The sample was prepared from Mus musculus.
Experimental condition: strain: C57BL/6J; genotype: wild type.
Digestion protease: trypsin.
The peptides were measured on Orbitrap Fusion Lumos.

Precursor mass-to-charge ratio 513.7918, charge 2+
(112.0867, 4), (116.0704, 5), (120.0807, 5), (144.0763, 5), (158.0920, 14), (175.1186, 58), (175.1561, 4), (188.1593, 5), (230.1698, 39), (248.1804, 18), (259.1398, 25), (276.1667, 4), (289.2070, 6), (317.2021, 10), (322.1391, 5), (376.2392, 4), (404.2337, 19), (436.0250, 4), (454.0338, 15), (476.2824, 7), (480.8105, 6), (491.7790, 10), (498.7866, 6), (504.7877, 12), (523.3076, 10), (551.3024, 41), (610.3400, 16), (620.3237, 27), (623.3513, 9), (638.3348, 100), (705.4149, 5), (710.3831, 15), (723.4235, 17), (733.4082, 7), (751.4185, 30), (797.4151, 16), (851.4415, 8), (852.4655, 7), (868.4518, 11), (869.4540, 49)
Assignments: y1 = 175.1186, y2 = 276.1667, y4 = 476.2824, y5 = 623.3513, y6 = 710.3831, b1 = 317.2021, b2 = 404.2337, b3 = 551.3024, b4 = 638.3348, b5 = 751.4185, b6 = 852.4655, y1-NH3 = 158.0920, y2-NH3 = 259.1398, b4-H2O = 620.3237, b5-H2O = 733.4082, a1 = 289.2070, a2 = 376.2392, a3 = 523.3076, a4 = 610.3400, a5 = 723.4235, p-H2O++ = 504.7877, internal SFS = 322.1391, imm R-NH3 = 112.0867, imm F = 120.0807, intact tag = 230.1698
Candidate: [TMT6plex]-SSFSITR
How sure: 0.99
Mods: a TMT 6/10/11-plex tag on the N-terminus
Chemical formula: C42[13C]4H76N11[15N]O14
Calculated monoisotopic mass: 1025.5708 Da
Mass error: -1.8 ppm
Share of listed intensity explained: 74%
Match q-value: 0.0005
Protein match: Thyroid hormone receptor-associated protein 3 (Thrap3, Q569Z6)
Species: Mus musculus
Order not shown by the fragments: none